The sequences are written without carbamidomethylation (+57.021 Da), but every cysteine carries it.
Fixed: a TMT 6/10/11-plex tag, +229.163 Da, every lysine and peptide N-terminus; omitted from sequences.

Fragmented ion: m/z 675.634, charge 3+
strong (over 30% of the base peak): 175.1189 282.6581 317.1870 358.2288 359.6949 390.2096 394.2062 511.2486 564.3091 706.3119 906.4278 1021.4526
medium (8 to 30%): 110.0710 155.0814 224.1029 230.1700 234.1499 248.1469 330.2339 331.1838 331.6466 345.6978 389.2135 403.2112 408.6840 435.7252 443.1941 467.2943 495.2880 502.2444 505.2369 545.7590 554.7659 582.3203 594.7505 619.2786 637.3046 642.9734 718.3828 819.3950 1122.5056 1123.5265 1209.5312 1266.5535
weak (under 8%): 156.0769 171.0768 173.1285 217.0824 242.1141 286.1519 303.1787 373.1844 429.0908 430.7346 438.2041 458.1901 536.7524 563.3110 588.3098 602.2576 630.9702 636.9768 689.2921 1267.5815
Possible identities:
1) QHS[Phospho]PGSTDSLSNDSQR (very high)
Explained intensity: 76%
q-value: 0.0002
Protein: CBFA2/RUNX1 partner transcriptional co-repressor 2 (Cbfa2t2, A0ABK0M6K1)
Protein's organism: Rattus norvegicus
Peak labels:
y1 175.1189
y2 303.1787
y3 390.2096
y4 505.2369
y5 619.2786
y6 706.3119
y7 819.3950
y8 906.4278
y9 1021.4526
y10 1122.5056
y11 1209.5312
y12 1266.5535
b1 358.2288
b2 495.2880
b2^2 248.1469
b3^2 331.6466
b5^2 408.6840
y2-NH3 286.1519
y3-NH3 373.1844
y5-NH3 602.2576
b3-H3PO4 564.3091
b3-H3PO4^2 282.6581
b4-H3PO4^2 331.1838
b5-H3PO4 718.3828
b5-H3PO4^2 359.6949
b6-H3PO4^2 403.2112
b6-H2O^2 443.1941
b8-H3PO4^2 511.2486
b9-H3PO4^2 554.7659
b9-H2O^2 594.7505
a1 330.2339
a2 467.2943
p-H3PO4^3 642.9734
int(PG) 155.0814
int(TD) 217.0824
int(PGS-H2O) 224.1029
int(PGS) 242.1141
int(PGSTD) 458.1901
Imm-H 110.0710
intact tag 230.1700

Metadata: Species of origin: Rattus norvegicus. The study asks how glucose stimulation changes protein phosphorylation and kinase activity over time in insulin-secreting rat beta-cells. INS-1E cells were exposed to high glucose (16.7 mM) or kept at low glucose (2.5 mM) for 5, 30 and 60 min. Samples were TMT10plex-multiplexed, so each run holds several conditions, and both phospho-enriched and non-enriched fractions were analysed. For digestion, trypsin was used. Mass spectrometer used: LTQ Orbitrap Elite.